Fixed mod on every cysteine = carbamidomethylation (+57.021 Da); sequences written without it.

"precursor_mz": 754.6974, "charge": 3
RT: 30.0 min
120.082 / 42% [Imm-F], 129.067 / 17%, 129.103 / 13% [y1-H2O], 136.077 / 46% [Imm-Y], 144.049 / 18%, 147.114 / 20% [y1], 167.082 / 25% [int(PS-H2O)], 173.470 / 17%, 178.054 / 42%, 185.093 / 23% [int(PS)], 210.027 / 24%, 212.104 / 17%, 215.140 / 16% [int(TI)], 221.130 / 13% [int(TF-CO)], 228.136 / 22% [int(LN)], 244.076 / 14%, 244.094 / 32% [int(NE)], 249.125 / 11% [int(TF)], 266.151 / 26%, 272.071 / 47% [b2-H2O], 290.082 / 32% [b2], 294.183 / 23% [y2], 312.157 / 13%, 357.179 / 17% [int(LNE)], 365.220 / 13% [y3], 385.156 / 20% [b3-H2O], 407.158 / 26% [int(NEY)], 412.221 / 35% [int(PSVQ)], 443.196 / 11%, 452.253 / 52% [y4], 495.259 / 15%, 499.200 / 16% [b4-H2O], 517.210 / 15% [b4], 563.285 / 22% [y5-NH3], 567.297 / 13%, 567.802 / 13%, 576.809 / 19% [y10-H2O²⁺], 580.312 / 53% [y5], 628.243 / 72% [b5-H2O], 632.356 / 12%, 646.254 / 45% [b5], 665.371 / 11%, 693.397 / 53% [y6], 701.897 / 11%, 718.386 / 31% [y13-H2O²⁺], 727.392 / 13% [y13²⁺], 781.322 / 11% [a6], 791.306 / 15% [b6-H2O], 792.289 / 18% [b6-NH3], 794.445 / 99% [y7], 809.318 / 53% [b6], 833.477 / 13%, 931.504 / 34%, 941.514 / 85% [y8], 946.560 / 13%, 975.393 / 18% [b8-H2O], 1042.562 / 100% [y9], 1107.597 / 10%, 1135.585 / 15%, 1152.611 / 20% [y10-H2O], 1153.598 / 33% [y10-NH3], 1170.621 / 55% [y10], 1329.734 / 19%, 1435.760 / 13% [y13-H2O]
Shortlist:
1. ECLNEYPSVQTFTIQSAFK, confident
Modified residues: only the fixed ones | Chemical formula: C101H152N24O33S | Calculated monoisotopic mass: 2261.0674 Da | Mass error: +1.3 ppm | Intensity explained: 79% | Backbone bonds with an ion: 14 of 18 | Protein match: Phosphoenolpyruvate carboxylase (ppcA, Q1PXR4) | Organism: Kuenenia stuttgartiensis

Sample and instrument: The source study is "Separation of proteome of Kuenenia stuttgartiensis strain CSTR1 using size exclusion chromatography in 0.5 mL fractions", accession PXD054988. The biological material was derived from Candidatus Kuenenia stuttgartensis. Sample details: run type: fraction series; strain: CSTR1; material: cell extract; extract: size exclusion fraction F18 (0.5 mL); fraction: F18. Peptides were produced with trypsin as the protease. Instrument used: Orbitrap Fusion. Fragmentation used: HCD.